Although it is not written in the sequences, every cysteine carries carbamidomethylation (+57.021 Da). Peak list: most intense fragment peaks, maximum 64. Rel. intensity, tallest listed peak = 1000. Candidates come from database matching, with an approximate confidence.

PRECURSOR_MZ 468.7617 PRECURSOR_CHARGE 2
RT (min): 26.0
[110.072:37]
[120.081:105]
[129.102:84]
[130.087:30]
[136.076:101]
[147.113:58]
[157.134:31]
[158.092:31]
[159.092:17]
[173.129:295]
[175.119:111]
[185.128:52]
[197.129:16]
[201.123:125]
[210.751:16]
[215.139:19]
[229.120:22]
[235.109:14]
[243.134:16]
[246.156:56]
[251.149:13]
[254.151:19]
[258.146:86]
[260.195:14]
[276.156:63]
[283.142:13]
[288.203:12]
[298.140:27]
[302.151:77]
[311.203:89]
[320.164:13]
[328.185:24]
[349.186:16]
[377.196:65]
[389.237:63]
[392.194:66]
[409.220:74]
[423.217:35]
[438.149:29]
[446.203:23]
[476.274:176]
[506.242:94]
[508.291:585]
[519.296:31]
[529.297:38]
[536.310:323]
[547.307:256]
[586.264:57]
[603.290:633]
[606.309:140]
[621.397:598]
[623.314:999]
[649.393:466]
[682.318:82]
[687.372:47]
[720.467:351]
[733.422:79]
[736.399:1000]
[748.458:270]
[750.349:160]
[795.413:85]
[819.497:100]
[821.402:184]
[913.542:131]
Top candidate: SLIDVYAR
Confidence: 0.99
Modified residues: none; Calculated monoisotopic mass: 935.5076 Da; Mass error: +1.3 ppm; Cleavages seen: 6 of 7; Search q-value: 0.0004; Protein: CBS domain-containing protein (PPAR00522_LOCUS7552, A0A7S0YE05); Protein positions: 490-497; Order taken from the database: S1-L2
Matched peaks:
136.08 Imm-Y
158.09 y1-NH3
173.13 a2
175.12 y1
201.12 b2
246.16 y2
328.19 int(IDV)
392.19 y3-NH3
409.22 y3
508.29 y4
623.31 y5
736.40 y6

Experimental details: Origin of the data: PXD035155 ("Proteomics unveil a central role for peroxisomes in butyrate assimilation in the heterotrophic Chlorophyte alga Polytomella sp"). Sample: Polytomella sp. SAG 198.80. Digested with trypsin. Instrument: Q Exactive HF.